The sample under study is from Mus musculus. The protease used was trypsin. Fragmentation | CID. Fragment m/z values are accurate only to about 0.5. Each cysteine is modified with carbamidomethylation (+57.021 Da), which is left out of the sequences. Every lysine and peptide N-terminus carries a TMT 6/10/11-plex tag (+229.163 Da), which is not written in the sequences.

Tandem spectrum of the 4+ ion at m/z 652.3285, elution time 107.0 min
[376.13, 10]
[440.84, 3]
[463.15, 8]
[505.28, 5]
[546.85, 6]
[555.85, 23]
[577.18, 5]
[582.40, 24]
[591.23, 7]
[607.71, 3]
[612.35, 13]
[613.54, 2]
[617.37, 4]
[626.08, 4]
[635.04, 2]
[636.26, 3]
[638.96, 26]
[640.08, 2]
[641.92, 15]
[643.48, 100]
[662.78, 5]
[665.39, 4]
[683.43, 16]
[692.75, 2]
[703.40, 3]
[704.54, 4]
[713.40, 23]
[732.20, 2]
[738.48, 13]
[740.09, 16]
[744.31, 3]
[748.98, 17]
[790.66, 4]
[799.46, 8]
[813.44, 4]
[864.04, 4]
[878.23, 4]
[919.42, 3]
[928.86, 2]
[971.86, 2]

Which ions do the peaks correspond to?
y1 +K 376.13, y2 +S 463.15, y3 +N 577.18, y9^2 612.35, y10^2 +T 662.78, y11^2 +T 713.40, y13^2 +TA 799.46, b6 878.23, b10^2 641.92, b13^2 +TLE 813.44, b16^2 +TES 971.86, b11-H2O^2 683.43, y8^2 or b8^2 555.85, y12^2 or b12^2 748.98

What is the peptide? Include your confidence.
1. GLDYAEMTATTLETESSNSK, probability 99%